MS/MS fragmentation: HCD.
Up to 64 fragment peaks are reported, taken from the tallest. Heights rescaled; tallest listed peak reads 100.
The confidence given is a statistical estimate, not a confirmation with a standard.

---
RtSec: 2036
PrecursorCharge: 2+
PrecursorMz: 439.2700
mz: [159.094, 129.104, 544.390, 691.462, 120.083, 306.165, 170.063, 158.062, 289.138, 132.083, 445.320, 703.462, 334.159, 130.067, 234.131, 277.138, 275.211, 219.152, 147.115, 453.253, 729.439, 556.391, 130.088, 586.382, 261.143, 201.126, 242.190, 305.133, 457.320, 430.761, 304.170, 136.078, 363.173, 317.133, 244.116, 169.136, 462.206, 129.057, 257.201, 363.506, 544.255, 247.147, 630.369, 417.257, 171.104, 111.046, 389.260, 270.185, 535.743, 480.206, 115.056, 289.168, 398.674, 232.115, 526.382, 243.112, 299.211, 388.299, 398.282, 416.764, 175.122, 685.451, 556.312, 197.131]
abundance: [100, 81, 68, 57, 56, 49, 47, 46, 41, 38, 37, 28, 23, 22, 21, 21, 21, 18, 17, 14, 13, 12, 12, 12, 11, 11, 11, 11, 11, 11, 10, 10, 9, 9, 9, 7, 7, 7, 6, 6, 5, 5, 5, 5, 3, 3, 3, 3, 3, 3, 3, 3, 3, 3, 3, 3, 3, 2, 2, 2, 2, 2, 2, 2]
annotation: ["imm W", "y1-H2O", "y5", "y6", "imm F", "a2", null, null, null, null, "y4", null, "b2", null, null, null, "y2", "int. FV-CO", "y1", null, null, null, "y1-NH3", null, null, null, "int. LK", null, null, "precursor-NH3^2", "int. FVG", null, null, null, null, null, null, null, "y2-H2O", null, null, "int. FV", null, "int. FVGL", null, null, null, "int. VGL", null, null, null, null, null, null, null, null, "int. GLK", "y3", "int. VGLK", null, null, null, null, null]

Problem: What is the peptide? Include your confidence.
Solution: WFVGLKK - almost certain

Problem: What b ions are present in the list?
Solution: b2.

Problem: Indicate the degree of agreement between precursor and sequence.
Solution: Using the theoretical m/z of 439.2684, one obtains an error of +3.7 ppm.

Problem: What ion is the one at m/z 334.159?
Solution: m/z 334.159 is due to b2, that is, the first 2 residues (WF), charge 1+.